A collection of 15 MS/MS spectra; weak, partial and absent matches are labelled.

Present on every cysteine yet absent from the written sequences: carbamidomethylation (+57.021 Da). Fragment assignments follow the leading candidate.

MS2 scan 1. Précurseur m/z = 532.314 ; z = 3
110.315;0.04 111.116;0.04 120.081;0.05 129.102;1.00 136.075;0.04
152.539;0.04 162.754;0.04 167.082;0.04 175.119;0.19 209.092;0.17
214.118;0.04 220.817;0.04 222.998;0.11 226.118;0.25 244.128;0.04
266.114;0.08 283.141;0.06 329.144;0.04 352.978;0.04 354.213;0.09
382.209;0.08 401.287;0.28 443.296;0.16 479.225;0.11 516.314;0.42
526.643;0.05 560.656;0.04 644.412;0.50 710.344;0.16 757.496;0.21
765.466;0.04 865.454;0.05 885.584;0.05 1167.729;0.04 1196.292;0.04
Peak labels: no assignments
Proposed peptide: no confident match

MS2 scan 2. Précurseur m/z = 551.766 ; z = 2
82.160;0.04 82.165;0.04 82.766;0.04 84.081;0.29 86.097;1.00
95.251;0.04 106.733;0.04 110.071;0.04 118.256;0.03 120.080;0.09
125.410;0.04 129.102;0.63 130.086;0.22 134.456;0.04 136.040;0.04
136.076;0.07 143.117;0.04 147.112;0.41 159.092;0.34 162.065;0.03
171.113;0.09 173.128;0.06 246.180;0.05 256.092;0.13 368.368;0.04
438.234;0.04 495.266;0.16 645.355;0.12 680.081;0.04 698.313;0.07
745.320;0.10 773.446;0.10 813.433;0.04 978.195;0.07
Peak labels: 147.112: y1, 698.313: y6, 171.113: b2, 129.102: y1-H2O, 130.086: y1-NH3, 143.117: a2, 84.081: immonium K-NH3, 86.097: immonium L/I, 120.080: immonium F
Proposed peptide: LGSFFADMSK (confidence 0.35)

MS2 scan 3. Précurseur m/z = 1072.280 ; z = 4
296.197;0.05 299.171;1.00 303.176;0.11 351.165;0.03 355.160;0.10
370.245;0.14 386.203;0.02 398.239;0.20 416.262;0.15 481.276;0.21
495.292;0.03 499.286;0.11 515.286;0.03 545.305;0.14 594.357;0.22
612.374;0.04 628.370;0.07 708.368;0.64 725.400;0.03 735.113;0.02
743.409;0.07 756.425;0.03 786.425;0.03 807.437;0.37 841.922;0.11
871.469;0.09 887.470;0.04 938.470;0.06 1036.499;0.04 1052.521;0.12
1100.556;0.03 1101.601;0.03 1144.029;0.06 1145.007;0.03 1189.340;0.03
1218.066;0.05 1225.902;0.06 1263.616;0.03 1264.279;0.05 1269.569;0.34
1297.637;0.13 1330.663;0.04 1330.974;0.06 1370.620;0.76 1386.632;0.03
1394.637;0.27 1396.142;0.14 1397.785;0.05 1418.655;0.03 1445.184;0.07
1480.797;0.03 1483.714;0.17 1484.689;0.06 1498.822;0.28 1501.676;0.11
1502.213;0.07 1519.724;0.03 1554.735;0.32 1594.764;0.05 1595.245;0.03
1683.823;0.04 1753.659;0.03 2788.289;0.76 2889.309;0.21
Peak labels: 303.176: y2, 416.262: y3, 545.305: y4, 708.368: y5, 807.437: y6, 938.470: y7, 1052.521: y8, 1269.569: y10, 1370.620: y11, 1483.714: y12, 1554.735: y13, 841.922: y14^2, 1144.029: y19^2, 2788.289: y23, 1394.637: y23^2, 2889.309: y24, 299.171: b3, 398.239: b4, 499.286: b5, 612.374: b6, 743.409: b7, 871.469: b8, 1397.785: b13, 1498.822: b14, 481.276: b5-H2O, 594.357: b6-H2O, 725.400: b7-H2O, 370.245: a4, 355.160: int. PEQ, 386.203: int. GQVT
Proposed peptide: LGQVTLMQLDGKLTPEQFSECLDKAITGCNMVYEIQR (confidence 0.99)

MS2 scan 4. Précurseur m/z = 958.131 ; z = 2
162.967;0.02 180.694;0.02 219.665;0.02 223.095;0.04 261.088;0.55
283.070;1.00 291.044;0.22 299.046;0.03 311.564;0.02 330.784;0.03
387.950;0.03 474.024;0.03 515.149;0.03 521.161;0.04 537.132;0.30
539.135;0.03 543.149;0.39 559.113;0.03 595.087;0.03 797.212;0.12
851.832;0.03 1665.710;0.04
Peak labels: no assignments
Proposed peptide: unidentified

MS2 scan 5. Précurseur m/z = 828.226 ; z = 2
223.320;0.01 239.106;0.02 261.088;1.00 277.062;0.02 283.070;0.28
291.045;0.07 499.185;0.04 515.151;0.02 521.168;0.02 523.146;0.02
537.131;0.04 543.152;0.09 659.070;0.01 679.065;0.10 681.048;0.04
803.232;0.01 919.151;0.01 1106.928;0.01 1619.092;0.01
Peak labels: no assignments
Proposed peptide: no confident match

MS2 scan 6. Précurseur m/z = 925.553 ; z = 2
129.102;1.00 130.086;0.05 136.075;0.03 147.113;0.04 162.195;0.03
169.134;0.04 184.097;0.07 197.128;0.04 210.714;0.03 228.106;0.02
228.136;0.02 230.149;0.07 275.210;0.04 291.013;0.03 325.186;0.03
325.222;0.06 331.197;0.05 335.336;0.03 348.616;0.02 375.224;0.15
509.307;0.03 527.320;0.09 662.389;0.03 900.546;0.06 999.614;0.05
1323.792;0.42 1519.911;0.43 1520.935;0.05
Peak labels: no assignments
Proposed peptide: no peptide assigned

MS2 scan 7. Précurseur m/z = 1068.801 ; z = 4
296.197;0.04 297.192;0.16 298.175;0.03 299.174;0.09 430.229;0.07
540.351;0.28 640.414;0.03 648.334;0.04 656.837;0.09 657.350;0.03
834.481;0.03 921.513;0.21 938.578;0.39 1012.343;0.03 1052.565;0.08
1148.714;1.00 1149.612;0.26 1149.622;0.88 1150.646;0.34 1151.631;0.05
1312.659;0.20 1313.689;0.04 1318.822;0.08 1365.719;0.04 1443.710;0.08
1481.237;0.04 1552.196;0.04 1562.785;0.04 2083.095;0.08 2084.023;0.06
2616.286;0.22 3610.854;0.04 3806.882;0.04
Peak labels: 540.351: y5, 834.481: y7, 921.513: y8, 1052.565: y9, 1149.612: y10, 1312.659: y11, 656.837: y11^2, 1443.710: y12, 430.229: b4, 2083.095: b20, 1365.719: b26^2, 648.334: y11-NH3^2, 298.175: b3-H2O, 297.192: int. PAK
Proposed peptide: TTINPAITHGVSEYLGSLEVGKYADIVMYPMSFFPAKPK (confidence 0.90)

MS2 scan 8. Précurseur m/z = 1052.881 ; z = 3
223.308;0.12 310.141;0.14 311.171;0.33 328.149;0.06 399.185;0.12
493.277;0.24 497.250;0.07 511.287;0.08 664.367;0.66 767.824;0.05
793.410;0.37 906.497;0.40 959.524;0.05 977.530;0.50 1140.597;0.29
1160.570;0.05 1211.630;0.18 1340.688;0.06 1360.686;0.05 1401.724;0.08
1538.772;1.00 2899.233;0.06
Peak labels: no assignments
Proposed peptide: none found

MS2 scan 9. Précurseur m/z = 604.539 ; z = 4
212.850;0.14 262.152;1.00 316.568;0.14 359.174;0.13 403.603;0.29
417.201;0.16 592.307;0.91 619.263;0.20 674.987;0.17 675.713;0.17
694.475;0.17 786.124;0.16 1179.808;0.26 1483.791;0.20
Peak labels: 262.152: y2, 592.307: y5, 359.174: y3-H2O, 417.201: int. STVE
Proposed peptide: ASLHGHEFHYSTVEDISKDSR (confidence 0.60)

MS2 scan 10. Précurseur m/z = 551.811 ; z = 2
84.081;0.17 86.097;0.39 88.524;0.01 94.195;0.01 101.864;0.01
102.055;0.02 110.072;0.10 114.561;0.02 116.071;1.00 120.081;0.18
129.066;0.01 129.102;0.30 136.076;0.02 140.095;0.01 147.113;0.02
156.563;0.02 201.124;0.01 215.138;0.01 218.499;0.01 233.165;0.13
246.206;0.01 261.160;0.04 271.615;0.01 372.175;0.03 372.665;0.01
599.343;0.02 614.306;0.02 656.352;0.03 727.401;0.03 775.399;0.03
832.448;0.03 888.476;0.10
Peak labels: 116.071: y1, 215.138: y2, 261.160: b2, 775.399: b7, 888.476: b8, 233.165: a2, 129.066: int. AG, 372.175: int. EEL, 84.081: immonium K-NH3, 86.097: immonium L/I, 102.055: immonium E, 120.081: immonium F
Proposed peptide: FLAGKEELVP (confidence 0.50)

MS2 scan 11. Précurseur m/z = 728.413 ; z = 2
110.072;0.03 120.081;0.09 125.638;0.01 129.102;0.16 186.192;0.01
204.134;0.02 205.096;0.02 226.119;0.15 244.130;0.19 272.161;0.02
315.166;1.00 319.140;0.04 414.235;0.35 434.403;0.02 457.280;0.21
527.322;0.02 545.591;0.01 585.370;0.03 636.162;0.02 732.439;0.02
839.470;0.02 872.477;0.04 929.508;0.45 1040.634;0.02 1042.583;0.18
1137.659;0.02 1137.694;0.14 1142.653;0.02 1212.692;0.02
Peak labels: no assignments
Proposed peptide: not identified

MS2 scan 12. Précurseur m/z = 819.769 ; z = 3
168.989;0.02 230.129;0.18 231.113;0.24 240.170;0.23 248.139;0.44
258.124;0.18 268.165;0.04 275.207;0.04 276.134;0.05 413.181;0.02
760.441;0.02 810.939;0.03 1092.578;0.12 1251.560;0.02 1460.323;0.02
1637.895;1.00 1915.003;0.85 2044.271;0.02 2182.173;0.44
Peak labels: 275.207: y2, 1915.003: y17, 2182.173: y20, 276.134: b2, 258.124: b2-H2O, 413.181: b4-NH3, 248.139: a2, 268.165: int. PGI
Proposed peptide: QFPGIPFVAEEQDRQVNAGVKK (confidence 0.60)

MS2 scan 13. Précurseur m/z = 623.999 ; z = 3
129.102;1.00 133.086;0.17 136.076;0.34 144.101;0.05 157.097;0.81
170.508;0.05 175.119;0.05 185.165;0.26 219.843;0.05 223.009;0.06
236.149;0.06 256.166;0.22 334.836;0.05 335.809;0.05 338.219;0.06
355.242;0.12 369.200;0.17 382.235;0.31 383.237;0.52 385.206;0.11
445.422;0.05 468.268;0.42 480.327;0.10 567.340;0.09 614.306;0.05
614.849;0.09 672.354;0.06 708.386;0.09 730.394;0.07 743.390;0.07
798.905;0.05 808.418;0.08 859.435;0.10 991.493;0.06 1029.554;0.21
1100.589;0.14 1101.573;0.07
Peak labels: no assignments
Proposed peptide: not identified

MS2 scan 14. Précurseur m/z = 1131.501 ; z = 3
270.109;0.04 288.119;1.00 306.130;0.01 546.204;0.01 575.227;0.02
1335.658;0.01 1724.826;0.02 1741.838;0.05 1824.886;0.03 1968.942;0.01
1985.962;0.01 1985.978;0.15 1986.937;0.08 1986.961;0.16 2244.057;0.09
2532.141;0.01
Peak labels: no assignments
Proposed peptide: unidentified

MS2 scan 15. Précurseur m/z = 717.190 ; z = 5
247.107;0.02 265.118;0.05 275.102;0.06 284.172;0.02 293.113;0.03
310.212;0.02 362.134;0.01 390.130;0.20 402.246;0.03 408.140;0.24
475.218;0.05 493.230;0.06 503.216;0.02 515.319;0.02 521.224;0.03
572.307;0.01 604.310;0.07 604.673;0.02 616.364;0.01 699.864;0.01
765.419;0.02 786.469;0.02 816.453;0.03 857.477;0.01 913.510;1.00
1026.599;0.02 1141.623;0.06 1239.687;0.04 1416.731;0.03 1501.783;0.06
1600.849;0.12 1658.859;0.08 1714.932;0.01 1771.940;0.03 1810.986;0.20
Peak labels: no assignments
Proposed peptide: unassigned

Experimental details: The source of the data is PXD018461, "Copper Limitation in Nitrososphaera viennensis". Taxonomy: Nitrososphaera viennensis EN76. Digestion of the proteins employed trypsin. Spectra from Q Exactive Plus. Charge deconvolution was applied to those fragments whose charge was readable.